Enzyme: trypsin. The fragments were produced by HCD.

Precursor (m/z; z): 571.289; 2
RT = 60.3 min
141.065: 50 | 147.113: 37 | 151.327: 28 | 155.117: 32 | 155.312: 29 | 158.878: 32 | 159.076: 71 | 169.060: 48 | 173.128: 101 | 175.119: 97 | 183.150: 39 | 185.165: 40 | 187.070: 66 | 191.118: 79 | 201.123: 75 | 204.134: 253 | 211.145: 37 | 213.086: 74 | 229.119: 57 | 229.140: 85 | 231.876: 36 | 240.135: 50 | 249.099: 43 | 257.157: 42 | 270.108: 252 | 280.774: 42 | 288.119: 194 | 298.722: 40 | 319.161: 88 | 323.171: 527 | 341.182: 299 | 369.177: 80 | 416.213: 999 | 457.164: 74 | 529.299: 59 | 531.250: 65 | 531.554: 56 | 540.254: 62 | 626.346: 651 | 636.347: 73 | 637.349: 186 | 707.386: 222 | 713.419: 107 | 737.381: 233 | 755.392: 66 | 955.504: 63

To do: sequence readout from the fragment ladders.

With m/z 571.289 and charge 2+, the precursor has a neutral mass of 1140.563 Da.

y series, read from the C-terminus, starting from water plus a proton (19.018):
y1 147.113: +128.095 = K
y2 204.134: +57.021 = G
y3 319.161: +115.027 = maybe D
y4 416.213: +97.052 = P
y5 529.299: +113.086 = L/I
y6 626.346: +97.047 = P
y7 755.392: +129.046 = E
y9 955.504: +200.112 = a gap that may be L/I + S, or T + V (this step gives no order)
Delta mass, final y ion to intact peptide (MH+): 186.07 = a gap that may be W, or A + D, or E + G (this step gives no order)

b-ion series, N-terminus onward, starting at 1.007 (a proton):
b? 187.070: +186.063 = a gap that may be W, or A + D, or E + G (this step gives no order)
b? 288.119: +101.049 = T

The complement of y 755.392 lies 99.07 from b 288.119: V

The steps fix <gap 186.063>TVEPLP<gap 115.027>GK, where a mass stands for residues that they leave open. Leu and Ile weigh the same, so both are written L.

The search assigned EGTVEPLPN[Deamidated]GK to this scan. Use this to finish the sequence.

186.063: EG, 186.064 by calculation
115.027: N[Deamidated], 115.027 by calculation
The peptide's calculated mass is 1140.566 Da.

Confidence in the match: firm
Annotated peaks: 147.11 [y1], 159.08 [a2], 169.06 [b2-18], 173.13 [int(TV-28)], 183.15 [int(PL-28)], 187.07 [b2], 201.12 [int(TV)], 204.13 [y2], 211.15 [int(PL)], 213.09 [int(PN[Deamidated])], 229.12 [int(VE)], 270.11 [b3-18], 288.12 [b3], 319.16 [y3], 369.18 [b4-18], 416.21 [y4], 529.30 [y5], 626.35 [y6], 737.38 [y7-18], 755.39 [y7], 955.50 [y9]